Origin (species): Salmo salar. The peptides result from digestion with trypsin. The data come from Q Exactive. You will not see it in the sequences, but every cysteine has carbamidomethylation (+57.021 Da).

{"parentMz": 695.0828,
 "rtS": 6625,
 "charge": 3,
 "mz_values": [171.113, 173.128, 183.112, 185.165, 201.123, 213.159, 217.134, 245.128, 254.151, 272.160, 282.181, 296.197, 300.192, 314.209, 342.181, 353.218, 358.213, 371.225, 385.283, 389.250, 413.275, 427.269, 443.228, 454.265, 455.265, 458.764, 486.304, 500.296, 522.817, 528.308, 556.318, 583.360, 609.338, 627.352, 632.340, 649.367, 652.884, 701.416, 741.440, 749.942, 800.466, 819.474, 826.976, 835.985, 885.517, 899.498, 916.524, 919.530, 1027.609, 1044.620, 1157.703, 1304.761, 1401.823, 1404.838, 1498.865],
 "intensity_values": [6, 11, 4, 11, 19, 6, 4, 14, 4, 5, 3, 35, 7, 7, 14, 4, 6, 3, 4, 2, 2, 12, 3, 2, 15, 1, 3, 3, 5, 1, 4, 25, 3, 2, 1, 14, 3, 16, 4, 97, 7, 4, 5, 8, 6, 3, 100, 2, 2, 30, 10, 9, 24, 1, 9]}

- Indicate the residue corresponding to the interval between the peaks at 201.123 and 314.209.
  With a residue mass of 113.084, leucine or isoleucine (L/I) matches the gap of 113.086.

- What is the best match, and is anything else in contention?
  LSLVATPPFIKPGLPYTIR
Conf.: 0.99

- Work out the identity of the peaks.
  m/z 916.524: y8
m/z 749.942: y13(2+)
m/z 296.197: b3-18
m/z 1044.620: y9
m/z 583.360: internal-PPFIK
m/z 1401.823: y12
m/z 201.123: b2
m/z 701.416: y12(2+)
m/z 455.265: internal-PPFI
m/z 245.128: internal-PF
m/z 342.181: internal-PPF
m/z 649.367: y5
m/z 185.165: internal-LV-28
m/z 173.128: a2
m/z 1157.703: y10
m/z 1498.865: y13
m/z 1304.761: y11
m/z 835.985: y15(2+)
m/z 800.466: y14(2+)
m/z 314.209: b3
m/z 300.192: internal-SLV
m/z 171.113: internal-VA
m/z 885.517: y16(2+)
m/z 358.213: internal-PFI
m/z 213.159: internal-LV
m/z 272.160: internal-VAT
m/z 826.976: y15-18(2+)
m/z 522.817: y9(2+)
m/z 217.134: internal-PF-28
m/z 183.112: b2-18
m/z 819.474: y7
m/z 385.283: a4
m/z 254.151: internal-VAT-18
m/z 652.884: y11(2+)
m/z 899.498: y8-17
m/z 282.181: internal-SLV-18
m/z 443.228: internal-TPPF
m/z 486.304: internal-PFIK
m/z 389.250: y3
m/z 413.275: b4
m/z 458.764: y8(2+)
m/z 632.340: y5-17

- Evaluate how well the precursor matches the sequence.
  The error is +1.2 ppm relative to the theoretical m/z of 695.0820.